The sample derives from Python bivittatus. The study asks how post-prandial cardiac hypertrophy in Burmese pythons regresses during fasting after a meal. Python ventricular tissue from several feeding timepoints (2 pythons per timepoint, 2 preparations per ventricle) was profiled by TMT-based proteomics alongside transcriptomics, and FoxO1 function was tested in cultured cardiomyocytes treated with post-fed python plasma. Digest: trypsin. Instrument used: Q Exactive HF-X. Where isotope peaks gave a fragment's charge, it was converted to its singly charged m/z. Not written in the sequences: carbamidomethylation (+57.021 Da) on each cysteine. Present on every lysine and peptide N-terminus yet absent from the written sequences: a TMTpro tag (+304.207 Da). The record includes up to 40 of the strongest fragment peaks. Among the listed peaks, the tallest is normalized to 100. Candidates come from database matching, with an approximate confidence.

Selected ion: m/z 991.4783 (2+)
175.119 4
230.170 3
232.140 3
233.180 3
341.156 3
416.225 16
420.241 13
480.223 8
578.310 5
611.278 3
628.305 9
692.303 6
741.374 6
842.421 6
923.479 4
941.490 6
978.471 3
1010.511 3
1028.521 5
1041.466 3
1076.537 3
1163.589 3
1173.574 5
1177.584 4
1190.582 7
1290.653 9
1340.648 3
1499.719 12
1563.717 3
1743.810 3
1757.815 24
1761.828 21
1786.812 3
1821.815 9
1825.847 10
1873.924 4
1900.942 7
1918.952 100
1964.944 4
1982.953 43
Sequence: DGTYTVSYVPDM(ox)TGR (confidence 99%)
Calculated monoisotopic mass: 1980.9423 Da
Precursor mass error: -0.2 ppm
Explained intensity: 31%
Bond coverage: 10 of 14
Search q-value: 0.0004
Observed mass: 1980.942 Da
Annotation:
175.119 4 y1
230.170 3 n/a
232.140 3 y2
233.180 3 n/a
341.156 3 n/a
416.225 16 y4-CH4SO
420.241 13 b1
480.223 8 y4
578.310 5 b3
611.278 3 n/a
628.305 9 y6-CH4SO
692.303 6 y6
741.374 6 b4
842.421 6 b5
923.479 4 b6-H2O
941.490 6 b6
978.471 3 n/a
1010.511 3 b7-H2O
1028.521 5 b7
1041.466 3 y9
1076.537 3 y10-CH4SO
1163.589 3 n/a
1173.574 5 b8-H2O
1177.584 4 y11-CH4SO
1190.582 7 n/a
1290.653 9 b9
1340.648 3 y12-CH4SO
1499.719 12 n/a
1563.717 3 n/a
1743.810 3 n/a
1757.815 24 n/a
1761.828 21 n/a
1786.812 3 n/a
1821.815 9 n/a
1825.847 10 n/a
1873.924 4 n/a
1900.942 7 n/a
1918.952 100 n/a
1964.944 4 n/a
1982.953 43 n/a